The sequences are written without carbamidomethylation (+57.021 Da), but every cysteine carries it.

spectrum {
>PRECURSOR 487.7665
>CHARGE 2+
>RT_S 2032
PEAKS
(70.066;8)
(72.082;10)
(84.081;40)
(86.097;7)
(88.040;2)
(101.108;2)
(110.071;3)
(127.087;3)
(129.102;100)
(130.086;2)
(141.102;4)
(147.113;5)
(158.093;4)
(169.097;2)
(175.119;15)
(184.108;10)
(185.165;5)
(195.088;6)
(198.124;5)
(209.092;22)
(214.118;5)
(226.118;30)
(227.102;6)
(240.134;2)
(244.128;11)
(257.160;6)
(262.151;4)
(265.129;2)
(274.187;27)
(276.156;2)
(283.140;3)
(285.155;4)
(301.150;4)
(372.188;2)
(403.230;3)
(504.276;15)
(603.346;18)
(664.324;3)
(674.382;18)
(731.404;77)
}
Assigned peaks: {"72.082": "V immonium", "84.081": "K-NH3 immonium", "88.040": "a1", "101.108": "K immonium", "158.093": "y1-NH3", "175.119": "y1", "226.118": "b2-H2O", "227.102": "b2-NH3", "244.128": "b2", "257.160": "y2-NH3", "274.187": "y2", "283.140": "b3-H2O", "301.150": "b3", "372.188": "b4", "403.230": "y3", "504.276": "y4", "603.346": "y5", "674.382": "y6", "731.404": "y7"}
Leading candidate: DKGAVTEVR [0.99]
Molecular formula: C40H71N13O15
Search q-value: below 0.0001
Organism: Glycine max
Observed mass: 973.518 Da
Residues whose order the peaks leave open: D1-K2

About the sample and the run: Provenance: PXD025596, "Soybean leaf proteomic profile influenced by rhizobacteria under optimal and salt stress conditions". Source organism: Glycine max. Conditions of this sample: material: leaf; setting: growth chamber, vermiculite; time: 28 days after planting. Peptides were generated by digestion with trypsin. What were the spectra measured on? Q Exactive HF.